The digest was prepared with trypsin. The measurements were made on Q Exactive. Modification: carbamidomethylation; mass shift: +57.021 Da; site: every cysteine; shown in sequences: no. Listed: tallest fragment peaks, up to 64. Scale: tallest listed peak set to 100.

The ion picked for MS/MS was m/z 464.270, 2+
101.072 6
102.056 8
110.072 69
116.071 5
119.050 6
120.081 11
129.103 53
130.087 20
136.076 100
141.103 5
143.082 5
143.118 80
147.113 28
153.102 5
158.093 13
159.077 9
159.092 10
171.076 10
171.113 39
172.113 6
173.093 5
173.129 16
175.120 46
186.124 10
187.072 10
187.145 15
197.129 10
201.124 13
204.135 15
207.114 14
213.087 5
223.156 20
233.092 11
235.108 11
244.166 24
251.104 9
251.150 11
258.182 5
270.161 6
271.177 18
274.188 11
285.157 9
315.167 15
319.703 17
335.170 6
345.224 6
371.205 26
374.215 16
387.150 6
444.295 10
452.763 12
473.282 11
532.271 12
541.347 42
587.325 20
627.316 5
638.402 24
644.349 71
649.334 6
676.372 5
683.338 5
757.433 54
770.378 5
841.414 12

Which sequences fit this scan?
{"AVLGNVQAR": "near certain"}

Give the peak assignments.
a2 143.118; y6 644.349; y7 757.433; y1 175.120; b2 171.113; y5 587.325; y3 374.215; y1-NH3 158.093; y4 473.282; int(LGN) 285.157; imm. Q 101.072; b2-H2O 153.102; y6-NH3 627.316

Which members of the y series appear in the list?
y1, y3, y4, y5, y6 and y7.

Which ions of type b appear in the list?
b2.

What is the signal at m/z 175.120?
At m/z 175.120 the ion is y1, which denotes the last residue (R), charge 1+.